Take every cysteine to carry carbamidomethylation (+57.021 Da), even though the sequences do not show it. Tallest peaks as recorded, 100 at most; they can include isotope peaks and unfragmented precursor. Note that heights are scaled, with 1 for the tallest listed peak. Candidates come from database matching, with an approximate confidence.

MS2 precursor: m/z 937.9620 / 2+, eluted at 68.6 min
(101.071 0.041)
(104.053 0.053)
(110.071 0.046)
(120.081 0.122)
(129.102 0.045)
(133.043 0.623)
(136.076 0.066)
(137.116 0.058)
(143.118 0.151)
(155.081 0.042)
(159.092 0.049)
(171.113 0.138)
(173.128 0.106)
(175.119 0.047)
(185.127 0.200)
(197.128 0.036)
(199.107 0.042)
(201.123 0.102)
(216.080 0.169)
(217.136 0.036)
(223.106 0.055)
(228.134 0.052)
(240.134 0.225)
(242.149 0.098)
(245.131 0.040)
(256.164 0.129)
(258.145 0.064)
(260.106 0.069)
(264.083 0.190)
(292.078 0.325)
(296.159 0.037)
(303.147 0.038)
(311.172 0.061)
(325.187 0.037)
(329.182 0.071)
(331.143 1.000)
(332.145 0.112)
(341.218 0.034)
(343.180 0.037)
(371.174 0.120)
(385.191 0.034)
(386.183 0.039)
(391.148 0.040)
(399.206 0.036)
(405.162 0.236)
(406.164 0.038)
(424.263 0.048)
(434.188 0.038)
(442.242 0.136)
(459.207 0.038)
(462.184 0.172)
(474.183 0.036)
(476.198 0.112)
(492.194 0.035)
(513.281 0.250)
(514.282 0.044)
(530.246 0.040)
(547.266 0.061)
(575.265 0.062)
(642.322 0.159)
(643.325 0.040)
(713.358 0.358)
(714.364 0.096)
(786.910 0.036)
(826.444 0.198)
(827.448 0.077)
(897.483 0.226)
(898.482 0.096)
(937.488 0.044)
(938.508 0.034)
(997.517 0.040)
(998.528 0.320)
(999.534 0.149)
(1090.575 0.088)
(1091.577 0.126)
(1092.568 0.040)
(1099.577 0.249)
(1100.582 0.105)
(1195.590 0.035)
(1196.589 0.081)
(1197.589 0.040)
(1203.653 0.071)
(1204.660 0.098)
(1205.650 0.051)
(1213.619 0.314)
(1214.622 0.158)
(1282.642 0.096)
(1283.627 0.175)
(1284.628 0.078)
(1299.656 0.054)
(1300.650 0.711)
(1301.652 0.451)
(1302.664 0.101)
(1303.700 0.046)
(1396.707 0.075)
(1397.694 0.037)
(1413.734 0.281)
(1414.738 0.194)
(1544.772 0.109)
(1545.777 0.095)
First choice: AVCMLSNTTAIAEAWAR(+10.01) (secure)
Elemental formula: C73[13C]6H129N19[15N]4O25S2; Monoisotopic mass: 1873.9054 Da; Explained intensity: 77%; Bonds covered: 15 of 16; Order taken from the database: A1-V2
Annotation:
b3	331.143
y12	1300.650
immonium C(cam)	133.043
y12 isotope	1301.652
y6	713.358
internal CM	292.078
y9	998.528
y11	1213.619
y13	1413.734
y4	513.281
y10	1099.577
internal CML	405.162
y8	897.483
y1	185.127
y7	826.444
y13 isotope	1414.738
internal CM-CO	264.083
y12-NH3	1283.627
b4	462.184
y5	642.322
y11 isotope	1214.622
a2	143.118
y9 isotope	999.534
b2	171.113
y3	442.242
y2	256.164
b3 isotope	332.145
y14	1544.772
internal LS-CO	173.128
y10 isotope	1100.582
internal LS	201.123
y12 2nd isotope	1302.664
y12-H2O	1282.642
y6 isotope	714.364
y8 isotope	898.482
y14 isotope	1545.777
y11-NH3	1196.589
y12-NH3 isotope	1284.628
y7 isotope	827.448
y13-NH3	1396.707
internal VC	260.106
b5	575.265
immonium M	104.053
immonium W	159.092
y4 isotope	514.282
y11-NH3 isotope	1197.589
internal VCM	391.148
y5 isotope	643.325
internal ML	245.131
a3	303.147
internal CML isotope	406.164
a4	434.188
internal ML-CO	217.136
internal CMLS	492.194

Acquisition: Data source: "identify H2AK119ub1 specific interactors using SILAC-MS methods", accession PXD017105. Species sampled: Homo sapiens. Conditions of this sample: strain: HEK293T; material: nuclear extract pull-down; extract: mononucleosome pull-down, in-gel digest; bait: H2AK119ub1 mononucleosome and unmodified H2A mononucleosome mixed. Proteolysis was carried out with trypsin. The spectra come from Q Exactive, and fragmentation was by HCD.